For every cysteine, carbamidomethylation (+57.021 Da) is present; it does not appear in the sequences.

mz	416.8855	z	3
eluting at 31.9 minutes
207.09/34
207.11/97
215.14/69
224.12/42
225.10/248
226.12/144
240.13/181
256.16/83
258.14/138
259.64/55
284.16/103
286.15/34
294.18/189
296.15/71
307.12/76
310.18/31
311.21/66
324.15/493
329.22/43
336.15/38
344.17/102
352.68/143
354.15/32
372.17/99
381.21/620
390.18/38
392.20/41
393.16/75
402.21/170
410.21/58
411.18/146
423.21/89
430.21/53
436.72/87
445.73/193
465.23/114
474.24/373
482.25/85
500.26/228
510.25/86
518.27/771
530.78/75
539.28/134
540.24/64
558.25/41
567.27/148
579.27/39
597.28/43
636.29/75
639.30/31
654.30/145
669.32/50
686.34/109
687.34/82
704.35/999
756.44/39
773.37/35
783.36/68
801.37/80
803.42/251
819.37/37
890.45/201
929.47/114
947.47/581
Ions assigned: [(294.18, "y2 +FK"), (381.21, "y3 +S"), (518.27, "y4 +H"), (259.64, "y4^2+"), (704.35, "y5 +W"), (352.68, "y5^2+"), (803.42, "y6 +V"), (402.21, "y6^2+"), (890.45, "y7 +S"), (445.73, "y7^2+"), (947.47, "y8 +G"), (474.24, "y8^2+"), (530.78, "y9^2+ +L"), (500.26, "y4-H2O"), (686.34, "y5-H2O"), (344.17, "y5-NH3^2+"), (436.72, "y7-H2O^2+"), (929.47, "y8-H2O"), (465.23, "y8-H2O^2+"), (284.16, "b3-H2O"), (207.09, "internal HS-H2O"), (215.14, "internal TL"), (225.10, "internal HS"), (240.13, "internal LGS-H2O"), (258.14, "internal LGS"), (286.15, "internal VW"), (296.15, "internal WH-CO"), (324.15, "internal WH"), (354.15, "internal HSF-H2O"), (372.17, "internal HSF"), (411.18, "internal WHS"), (423.21, "internal VWH"), (430.21, "internal GSVW"), (510.25, "internal SVWH"), (558.25, "internal WHSF")]
Rank 1: STLGSVWHSFK (prob. 99%)
Formula: C58H85N15O16; Theoretical neutral mass: 1247.6299 Da; Precursor error: +3.8 ppm; Bond coverage: 8 of 10; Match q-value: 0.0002; Order not fixed by the main ion series: S1-T2, F10-K11

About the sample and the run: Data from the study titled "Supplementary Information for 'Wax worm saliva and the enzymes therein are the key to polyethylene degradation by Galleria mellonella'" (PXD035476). The sample under study is from Galleria mellonella. Sample conditions: material: saliva; time: larva; medium: beeswax. Digestion of the proteins employed trypsin. Mass spectrometer used: Q Exactive HF.